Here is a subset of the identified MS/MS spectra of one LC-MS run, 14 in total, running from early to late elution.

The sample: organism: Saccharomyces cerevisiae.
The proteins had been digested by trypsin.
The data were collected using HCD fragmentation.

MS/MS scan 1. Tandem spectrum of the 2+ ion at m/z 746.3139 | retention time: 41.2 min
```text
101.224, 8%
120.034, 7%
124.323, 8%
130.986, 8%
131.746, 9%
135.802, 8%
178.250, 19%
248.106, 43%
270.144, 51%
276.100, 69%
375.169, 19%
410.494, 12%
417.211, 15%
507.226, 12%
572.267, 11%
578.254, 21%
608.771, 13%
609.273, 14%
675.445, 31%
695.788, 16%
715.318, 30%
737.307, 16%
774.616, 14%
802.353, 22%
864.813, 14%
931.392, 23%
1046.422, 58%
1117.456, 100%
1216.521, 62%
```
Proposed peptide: TC[+71.0371]VADESHAGC[+71.0371]EK [fairly high]
Precursor neutral mass: 1490.613 Da
Explained peaks: 507.226 -> y4, 578.254 -> y5, 715.318 -> y6, 802.353 -> y7, 931.392 -> y8, 1046.422 -> y9, 1117.456 -> y10, 1216.521 -> y11, 608.771 -> y11(2+), 695.788 -> y12(2+), 276.100 -> b2, 375.169 -> b3, 248.106 -> a2, 737.307 -> parent-18(2+), 609.273 -> y11(2+) M+1

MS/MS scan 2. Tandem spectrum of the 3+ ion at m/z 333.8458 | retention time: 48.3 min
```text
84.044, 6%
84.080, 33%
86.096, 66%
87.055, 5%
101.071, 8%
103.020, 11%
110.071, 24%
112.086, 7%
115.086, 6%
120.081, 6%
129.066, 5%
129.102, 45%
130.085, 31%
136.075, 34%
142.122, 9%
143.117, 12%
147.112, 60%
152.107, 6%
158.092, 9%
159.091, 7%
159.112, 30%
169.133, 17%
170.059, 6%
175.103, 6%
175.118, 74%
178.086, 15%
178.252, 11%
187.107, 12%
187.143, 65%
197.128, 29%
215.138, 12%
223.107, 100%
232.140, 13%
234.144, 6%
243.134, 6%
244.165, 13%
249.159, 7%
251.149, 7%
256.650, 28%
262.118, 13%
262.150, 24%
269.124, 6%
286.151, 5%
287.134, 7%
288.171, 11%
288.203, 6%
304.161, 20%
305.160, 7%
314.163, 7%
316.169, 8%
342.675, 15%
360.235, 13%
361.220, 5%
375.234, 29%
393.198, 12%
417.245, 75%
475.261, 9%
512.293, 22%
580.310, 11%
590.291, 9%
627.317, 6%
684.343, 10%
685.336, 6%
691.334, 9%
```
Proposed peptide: TLTGDHLSR [high]
Chemical formula: C41H70N14O15 | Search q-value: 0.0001 | Precursor neutral mass: 998.516 Da | Residues the ladder does not order: T1-L2
Explained peaks: 175.118 -> y1, 262.150 -> y2, 375.234 -> y3, 512.293 -> y4, 256.650 -> y4(2+), 627.317 -> y5, 314.163 -> y5(2+), 684.343 -> y6, 342.675 -> y6(2+), 393.198 -> y7(2+), 215.138 -> b2, 158.092 -> y1-17, 305.160 -> y5-18(2+), 197.128 -> b2-18, 187.143 -> a2, 86.096 -> imm. L/I, 110.071 -> imm. H, 112.086 -> imm. R-17

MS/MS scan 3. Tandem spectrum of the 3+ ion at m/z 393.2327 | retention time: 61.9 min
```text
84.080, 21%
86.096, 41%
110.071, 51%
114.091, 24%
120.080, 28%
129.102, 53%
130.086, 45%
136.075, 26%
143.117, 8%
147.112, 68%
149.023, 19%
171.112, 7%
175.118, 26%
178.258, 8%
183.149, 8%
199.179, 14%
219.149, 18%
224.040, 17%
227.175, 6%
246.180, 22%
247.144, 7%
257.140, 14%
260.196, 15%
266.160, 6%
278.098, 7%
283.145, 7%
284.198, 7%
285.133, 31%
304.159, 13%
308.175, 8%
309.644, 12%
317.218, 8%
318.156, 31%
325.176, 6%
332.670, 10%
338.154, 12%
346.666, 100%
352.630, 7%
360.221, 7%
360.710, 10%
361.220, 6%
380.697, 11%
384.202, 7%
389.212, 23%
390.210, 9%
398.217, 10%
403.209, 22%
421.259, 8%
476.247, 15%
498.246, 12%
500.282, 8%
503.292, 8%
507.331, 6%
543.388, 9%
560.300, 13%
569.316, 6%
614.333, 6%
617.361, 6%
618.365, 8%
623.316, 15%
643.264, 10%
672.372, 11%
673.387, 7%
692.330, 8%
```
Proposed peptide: HFVNHGILIK [high]
Chemical formula: C56H88N16O12 | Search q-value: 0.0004 | Precursor neutral mass: 1176.676 Da | Residues the ladder does not order: H1-F2
Explained peaks: 147.112 -> y1, 260.196 -> y2, 543.388 -> y5, 285.133 -> b2, 384.202 -> b3, 498.246 -> b4, 318.156 -> b5(2+), 692.330 -> b6, 346.666 -> b6(2+), 403.209 -> b7(2+), 129.102 -> y1-18, 130.086 -> y1-17, 309.644 -> b5-17(2+), 338.154 -> b6-17(2+), 257.140 -> a2, 143.117 -> int GI-28, 171.112 -> int GI, 199.179 -> int IL-28, 219.149 -> int FV-28, 227.175 -> int IL, 247.144 -> int FV, 284.198 -> int GIL, 421.259 -> int HGIL, 84.080 -> imm. K-17, 86.096 -> imm. L/I, 110.071 -> imm. H, 120.080 -> imm. F

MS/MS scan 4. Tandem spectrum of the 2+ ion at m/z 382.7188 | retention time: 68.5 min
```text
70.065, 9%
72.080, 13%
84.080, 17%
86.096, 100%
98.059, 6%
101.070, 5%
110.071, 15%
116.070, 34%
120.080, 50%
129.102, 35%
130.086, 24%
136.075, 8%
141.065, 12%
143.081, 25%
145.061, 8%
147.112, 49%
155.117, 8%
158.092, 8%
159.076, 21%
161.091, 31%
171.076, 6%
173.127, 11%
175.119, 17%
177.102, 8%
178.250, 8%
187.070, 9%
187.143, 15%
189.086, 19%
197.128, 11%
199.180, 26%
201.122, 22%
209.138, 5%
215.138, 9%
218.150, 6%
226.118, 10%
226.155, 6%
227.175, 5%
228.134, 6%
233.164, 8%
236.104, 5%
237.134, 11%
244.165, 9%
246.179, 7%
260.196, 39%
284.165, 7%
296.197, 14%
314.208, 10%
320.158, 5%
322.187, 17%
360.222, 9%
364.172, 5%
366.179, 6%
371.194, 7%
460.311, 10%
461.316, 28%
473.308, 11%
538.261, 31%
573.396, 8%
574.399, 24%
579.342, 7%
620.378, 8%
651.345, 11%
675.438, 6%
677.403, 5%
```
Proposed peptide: SGFINVK [high]
Chemical formula: C35H57N9O10 | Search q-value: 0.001 | Precursor neutral mass: 763.423 Da | Residues the ladder does not order: none
Explained peaks: 147.112 -> y1, 246.179 -> y2, 360.222 -> y3, 473.308 -> y4, 620.378 -> y5, 677.403 -> y6, 145.061 -> b2, 129.102 -> y1-18, 130.086 -> y1-17, 72.080 -> imm. V, 84.080 -> imm. K-17, 86.096 -> imm. L/I, 120.080 -> imm. F

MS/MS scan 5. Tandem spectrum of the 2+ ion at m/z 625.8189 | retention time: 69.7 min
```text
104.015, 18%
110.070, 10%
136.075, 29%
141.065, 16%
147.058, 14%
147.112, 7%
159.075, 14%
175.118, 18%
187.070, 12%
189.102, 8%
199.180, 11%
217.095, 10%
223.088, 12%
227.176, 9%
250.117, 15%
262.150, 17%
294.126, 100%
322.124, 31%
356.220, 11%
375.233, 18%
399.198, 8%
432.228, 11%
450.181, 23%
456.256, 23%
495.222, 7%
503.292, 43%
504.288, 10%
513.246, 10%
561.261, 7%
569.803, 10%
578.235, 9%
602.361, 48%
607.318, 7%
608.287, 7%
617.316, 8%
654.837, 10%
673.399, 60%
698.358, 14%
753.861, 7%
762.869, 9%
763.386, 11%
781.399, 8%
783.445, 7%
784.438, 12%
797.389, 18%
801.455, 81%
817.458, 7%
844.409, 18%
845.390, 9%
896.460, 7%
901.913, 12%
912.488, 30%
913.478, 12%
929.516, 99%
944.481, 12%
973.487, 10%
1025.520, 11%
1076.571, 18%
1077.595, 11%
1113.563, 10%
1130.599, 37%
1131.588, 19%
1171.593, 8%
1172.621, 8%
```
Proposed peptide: C[+71.0371]FQQAVQLSR [fairly high]
Precursor neutral mass: 1249.623 Da
Explained peaks: 175.118 -> y1, 262.150 -> y2, 375.233 -> y3, 503.292 -> y4, 602.361 -> y5, 673.399 -> y6, 801.455 -> y7, 929.516 -> y8, 1076.571 -> y9, 322.124 -> b2, 450.181 -> b3, 578.235 -> b4, 783.445 -> y7-18, 784.438 -> y7-17, 912.488 -> y8-17, 456.256 -> y8-18(2+), 147.058 -> a1, 294.126 -> a2

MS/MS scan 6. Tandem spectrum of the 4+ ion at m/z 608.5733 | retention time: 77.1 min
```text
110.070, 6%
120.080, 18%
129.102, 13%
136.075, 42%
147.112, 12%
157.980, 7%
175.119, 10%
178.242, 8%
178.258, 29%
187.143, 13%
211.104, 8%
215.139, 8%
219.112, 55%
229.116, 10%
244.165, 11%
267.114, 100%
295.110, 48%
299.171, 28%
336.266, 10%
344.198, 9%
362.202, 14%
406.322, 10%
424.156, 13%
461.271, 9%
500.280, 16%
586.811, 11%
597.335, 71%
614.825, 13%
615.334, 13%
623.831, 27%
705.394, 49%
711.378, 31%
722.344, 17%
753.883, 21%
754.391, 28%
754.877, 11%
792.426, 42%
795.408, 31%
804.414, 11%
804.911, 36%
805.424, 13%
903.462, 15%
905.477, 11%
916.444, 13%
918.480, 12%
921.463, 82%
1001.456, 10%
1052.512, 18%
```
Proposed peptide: HETPLNIRPTSPYTLNPPVER [fairly high]
Chemical formula: C108H171N31O33 | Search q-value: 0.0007 | Precursor neutral mass: 2430.264 Da | Residues the ladder does not order: H1-I7, R8-S11, P12-Y13, P18-E20
Explained peaks: 175.119 -> y1, 500.280 -> y4, 597.335 -> y5, 299.171 -> y5(2+), 711.378 -> y6, 805.424 -> b7, 623.831 -> b11(2+), 753.883 -> b13(2+), 804.414 -> b14(2+), 614.825 -> b11-18(2+), 795.408 -> b14-18(2+), 110.070 -> imm. H, 136.075 -> imm. Y, 754.391 -> b13(2+) M+1
Likely also present: YMESPFVNTK (2+), giving 147.112 -> y1, 295.110 -> b2, 362.202 -> y3, 424.156 -> b3, 461.271 -> y4, 705.394 -> y6, 792.426 -> y7, 921.463 -> y8, 1052.512 -> y9

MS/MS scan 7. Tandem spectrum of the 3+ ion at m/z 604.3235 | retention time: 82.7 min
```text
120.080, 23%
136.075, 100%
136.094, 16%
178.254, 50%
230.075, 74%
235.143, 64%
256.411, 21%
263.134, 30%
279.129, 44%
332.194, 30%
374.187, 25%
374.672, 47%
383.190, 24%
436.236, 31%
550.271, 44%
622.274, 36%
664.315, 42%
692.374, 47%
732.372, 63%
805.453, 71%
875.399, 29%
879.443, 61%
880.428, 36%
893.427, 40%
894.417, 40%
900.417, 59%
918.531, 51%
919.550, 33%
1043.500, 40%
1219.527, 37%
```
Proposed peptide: HANLNNTQIINFVANK [high]
Chemical formula: C79H127N25O24 | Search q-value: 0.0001 | Precursor neutral mass: 1809.949 Da | Residues the ladder does not order: H1-L4, N11-V13, A14-K16
Explained peaks: 332.194 -> y3, 692.374 -> y6, 805.453 -> y7, 918.531 -> y8, 436.236 -> b4, 550.271 -> b5, 664.315 -> b6, 383.190 -> b7(2+), 893.427 -> b8, 374.187 -> b7-18(2+), 374.672 -> b7-17(2+), 875.399 -> b8-18, 120.080 -> imm. F

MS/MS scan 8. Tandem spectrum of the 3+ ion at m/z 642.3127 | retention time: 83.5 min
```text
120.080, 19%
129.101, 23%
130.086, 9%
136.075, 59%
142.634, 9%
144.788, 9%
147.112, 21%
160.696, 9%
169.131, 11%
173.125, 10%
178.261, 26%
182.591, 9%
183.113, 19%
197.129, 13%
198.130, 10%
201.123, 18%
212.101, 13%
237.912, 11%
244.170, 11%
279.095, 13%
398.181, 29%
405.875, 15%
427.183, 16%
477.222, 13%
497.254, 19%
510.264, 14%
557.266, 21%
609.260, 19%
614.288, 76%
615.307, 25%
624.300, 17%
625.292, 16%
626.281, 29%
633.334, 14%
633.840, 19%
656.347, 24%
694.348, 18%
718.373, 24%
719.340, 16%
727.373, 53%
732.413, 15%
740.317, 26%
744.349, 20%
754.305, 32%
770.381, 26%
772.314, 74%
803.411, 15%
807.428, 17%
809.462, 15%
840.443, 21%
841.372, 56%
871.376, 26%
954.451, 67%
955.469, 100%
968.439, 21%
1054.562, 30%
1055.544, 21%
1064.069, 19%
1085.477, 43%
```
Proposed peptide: SPQENDTVVDILGDAHSK [fairly high]
Chemical formula: C80H129N23O32 | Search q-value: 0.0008 | Precursor neutral mass: 1923.916 Da | Residues the ladder does not order: S1-T7, D14-S17
Explained peaks: 147.112 -> y1, 557.266 -> y5, 614.288 -> y6, 727.373 -> y7, 840.443 -> y8, 955.469 -> y9, 1054.562 -> y10, 772.314 -> b7, 871.376 -> b8, 1085.477 -> b10, 129.101 -> y1-18, 130.086 -> y1-17, 754.305 -> b7-18

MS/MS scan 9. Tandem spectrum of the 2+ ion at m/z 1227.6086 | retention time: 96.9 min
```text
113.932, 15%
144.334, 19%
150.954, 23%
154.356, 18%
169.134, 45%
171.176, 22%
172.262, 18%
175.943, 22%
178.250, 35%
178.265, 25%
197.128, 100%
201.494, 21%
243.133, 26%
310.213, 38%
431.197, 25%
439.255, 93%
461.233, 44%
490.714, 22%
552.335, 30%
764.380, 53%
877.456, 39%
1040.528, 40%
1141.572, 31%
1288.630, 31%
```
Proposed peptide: PVIEINDQEQFTYLTTTAAGDK [fairly high]
Chemical formula: C108H168N26O39 | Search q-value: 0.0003 | Precursor neutral mass: 2453.203 Da | Residues the ladder does not order: P1-V2, N6-Q10, A18-K22
Explained peaks: 461.233 -> y5, 764.380 -> y8, 877.456 -> y9, 1040.528 -> y10, 1141.572 -> y11, 1288.630 -> y12, 197.128 -> b2, 310.213 -> b3, 439.255 -> b4, 552.335 -> b5, 169.134 -> a2, 243.133 -> int IE

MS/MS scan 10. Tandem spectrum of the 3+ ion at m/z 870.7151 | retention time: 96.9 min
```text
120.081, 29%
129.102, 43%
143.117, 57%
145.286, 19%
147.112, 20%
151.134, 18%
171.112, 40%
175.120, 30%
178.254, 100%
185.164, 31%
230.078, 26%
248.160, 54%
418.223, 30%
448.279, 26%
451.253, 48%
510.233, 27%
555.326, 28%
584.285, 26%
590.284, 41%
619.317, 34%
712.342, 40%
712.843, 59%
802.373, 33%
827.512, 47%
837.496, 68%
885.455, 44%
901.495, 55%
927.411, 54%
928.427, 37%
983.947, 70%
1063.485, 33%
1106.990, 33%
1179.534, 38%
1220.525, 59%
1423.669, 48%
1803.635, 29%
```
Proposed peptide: VANDDEIDEADPFHDFNSMSLTK [fairly high]
Chemical formula: C111H164N28O43S | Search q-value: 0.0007 | Precursor neutral mass: 2609.123 Da | Residues the ladder does not order: V1-A2, N3-E6, D8-D11, P12-F13, H14-M19, S20-L21
Explained peaks: 147.112 -> y1, 248.160 -> y2, 448.279 -> y4, 1179.534 -> y10, 590.284 -> y10(2+), 1423.669 -> y12, 712.342 -> y12(2+), 927.411 -> y16(2+), 983.947 -> y17(2+), 1220.525 -> y21(2+), 171.112 -> b2, 129.102 -> y1-18, 143.117 -> a2, 120.081 -> imm. F, 712.843 -> y12(2+) M+1

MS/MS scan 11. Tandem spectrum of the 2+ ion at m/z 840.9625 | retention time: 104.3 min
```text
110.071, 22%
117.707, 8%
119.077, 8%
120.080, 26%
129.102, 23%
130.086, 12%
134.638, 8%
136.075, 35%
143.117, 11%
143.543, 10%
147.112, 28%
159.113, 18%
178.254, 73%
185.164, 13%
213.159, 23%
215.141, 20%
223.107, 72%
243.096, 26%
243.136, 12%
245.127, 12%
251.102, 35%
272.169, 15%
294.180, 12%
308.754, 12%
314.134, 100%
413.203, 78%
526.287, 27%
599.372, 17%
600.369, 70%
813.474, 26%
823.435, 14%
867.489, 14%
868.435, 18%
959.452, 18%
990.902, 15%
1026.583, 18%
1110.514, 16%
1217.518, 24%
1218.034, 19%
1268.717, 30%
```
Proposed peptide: (ac)-AEAVLENVNVPAVVSK [high]
Chemical formula: C74H125N19O25 | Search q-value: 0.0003 | Precursor neutral mass: 1679.910 Da | Residues the ladder does not order: A1-E2, N7-V8, N9-V10, P11-S15
Explained peaks: 147.112 -> y1, 600.369 -> y6, 813.474 -> y8, 1026.583 -> y10, 1268.717 -> y12, 243.096 -> b2, 314.134 -> b3, 413.203 -> b4, 526.287 -> b5, 868.435 -> b8, 129.102 -> y1-18, 130.086 -> y1-17, 185.164 -> int VL-28, 213.159 -> int VL

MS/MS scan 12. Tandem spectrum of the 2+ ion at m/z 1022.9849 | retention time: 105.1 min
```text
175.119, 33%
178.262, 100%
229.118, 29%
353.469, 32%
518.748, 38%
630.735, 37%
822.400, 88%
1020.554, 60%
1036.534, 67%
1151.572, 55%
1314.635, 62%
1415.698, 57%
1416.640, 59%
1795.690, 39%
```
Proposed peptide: VESWQTYDTISQDFLGR [fairly high]
Chemical formula: C91H133N23O31 | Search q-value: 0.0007 | Precursor neutral mass: 2043.955 Da | Residues the ladder does not order: V1-E2, S3-Q5, T9-I10, S11-G16
Explained peaks: 175.119 -> y1, 822.400 -> y7, 1036.534 -> y9, 1151.572 -> y10, 1314.635 -> y11, 1415.698 -> y12, 229.118 -> b2

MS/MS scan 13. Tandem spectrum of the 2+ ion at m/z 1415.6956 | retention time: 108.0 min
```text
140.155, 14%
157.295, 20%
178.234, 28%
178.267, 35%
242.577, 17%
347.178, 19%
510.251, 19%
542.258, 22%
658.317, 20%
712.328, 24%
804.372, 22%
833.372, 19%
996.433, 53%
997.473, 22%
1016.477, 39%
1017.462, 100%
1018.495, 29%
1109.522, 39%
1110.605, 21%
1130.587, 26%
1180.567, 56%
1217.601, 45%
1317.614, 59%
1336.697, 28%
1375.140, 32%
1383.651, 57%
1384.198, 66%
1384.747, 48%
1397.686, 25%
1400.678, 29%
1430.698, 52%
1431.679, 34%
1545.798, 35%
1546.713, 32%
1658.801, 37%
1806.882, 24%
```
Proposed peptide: HLNM(ox)TVAELFLDIHAIYEEQQGSR [fairly high]
Chemical formula: C124H192N34O40S | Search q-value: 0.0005 | Precursor neutral mass: 2829.377 Da | Residues the ladder does not order: H1-F10, L11-D12, E18-R24
Explained peaks: 833.372 -> y7, 996.433 -> y8, 1109.522 -> y9, 1180.567 -> y10, 1317.614 -> y11, 1430.698 -> y12, 1658.801 -> y14, 1400.678 -> b12, 347.178 -> b3-18, 1383.651 -> b12-17

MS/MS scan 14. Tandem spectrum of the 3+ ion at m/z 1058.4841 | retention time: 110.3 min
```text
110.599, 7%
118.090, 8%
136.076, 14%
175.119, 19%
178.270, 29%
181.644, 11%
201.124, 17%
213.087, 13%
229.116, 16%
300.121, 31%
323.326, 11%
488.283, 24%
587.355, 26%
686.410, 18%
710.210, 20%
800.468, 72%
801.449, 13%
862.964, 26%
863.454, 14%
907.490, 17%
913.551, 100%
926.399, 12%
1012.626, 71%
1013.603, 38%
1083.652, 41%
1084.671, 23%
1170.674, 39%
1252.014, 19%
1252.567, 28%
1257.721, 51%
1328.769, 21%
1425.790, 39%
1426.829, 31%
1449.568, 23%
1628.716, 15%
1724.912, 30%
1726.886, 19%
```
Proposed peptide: SC[+71.0371]DM[+15.9949]GESFLDNYPDSPASSAVLNVVEALR [fairly high]
Precursor neutral mass: 3172.430 Da
Explained peaks: 175.119 -> y1, 488.283 -> y4, 587.355 -> y5, 686.410 -> y6, 800.468 -> y7, 913.551 -> y8, 1012.626 -> y9, 1083.652 -> y10, 1170.674 -> y11, 1257.721 -> y12, 1328.769 -> y13, 1425.790 -> y14, 1724.912 -> y17, 862.964 -> y17(2+), 710.210 -> b6, 213.087 -> int PD, 300.121 -> int PDS, 136.076 -> imm. Y